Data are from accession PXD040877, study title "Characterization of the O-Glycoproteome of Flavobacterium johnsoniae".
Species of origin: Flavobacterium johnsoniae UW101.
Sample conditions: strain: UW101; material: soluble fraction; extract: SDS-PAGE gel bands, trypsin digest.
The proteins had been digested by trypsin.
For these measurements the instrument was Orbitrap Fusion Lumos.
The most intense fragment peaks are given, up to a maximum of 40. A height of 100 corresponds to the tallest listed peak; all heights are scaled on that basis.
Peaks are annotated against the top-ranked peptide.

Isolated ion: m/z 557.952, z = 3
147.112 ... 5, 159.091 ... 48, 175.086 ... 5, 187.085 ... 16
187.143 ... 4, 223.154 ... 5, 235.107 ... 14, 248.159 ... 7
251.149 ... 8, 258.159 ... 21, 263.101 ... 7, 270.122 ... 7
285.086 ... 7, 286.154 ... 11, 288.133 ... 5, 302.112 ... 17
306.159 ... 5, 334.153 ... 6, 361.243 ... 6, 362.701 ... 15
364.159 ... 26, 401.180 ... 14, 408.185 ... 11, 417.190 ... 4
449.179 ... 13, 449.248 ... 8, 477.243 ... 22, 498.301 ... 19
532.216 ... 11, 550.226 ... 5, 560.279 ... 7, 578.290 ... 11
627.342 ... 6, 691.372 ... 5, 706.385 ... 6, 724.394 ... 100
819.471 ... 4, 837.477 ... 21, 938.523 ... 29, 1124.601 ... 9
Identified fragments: 147.112 -> y1 +K, 248.159 -> y2 +T, 361.243 -> y3 +I, 498.301 -> y4 +H, 627.342 -> y5 +E, 724.394 -> y6 +P, 362.701 -> y6^2, 837.477 -> y7 +L, 938.523 -> y8 +T, 1124.601 -> y9 +W, 286.154 -> b2 +VW, 401.180 -> b3 +D, 706.385 -> y6-H2O, 819.471 -> y7-H2O, 258.159 -> a2, 223.154 -> internal HI-CO, 235.107 -> internal DF-CO, 251.149 -> internal HI, 263.101 -> internal DF, 270.122 -> internal WT-H2O, 288.133 -> internal WT, 302.112 -> internal WD, 306.159 -> internal FW-CO, 334.153 -> internal FW, 364.159 -> internal PEH, 449.179 -> internal WDF, 477.243 -> internal LPEH, 550.226 -> internal DFWT, 578.290 -> internal PEHIT, 159.091 -> immonium W
Best candidate: VWDFWTLPEHITK
Confidence in the match: 99%
Chemical formula: C82H114N18O20
Cleavages seen: 11 of 12
Protein: Activator of Hsp90 ATPase 1 family protein (Fjoh_1708, A5FJ76)
Species: Flavobacterium johnsoniae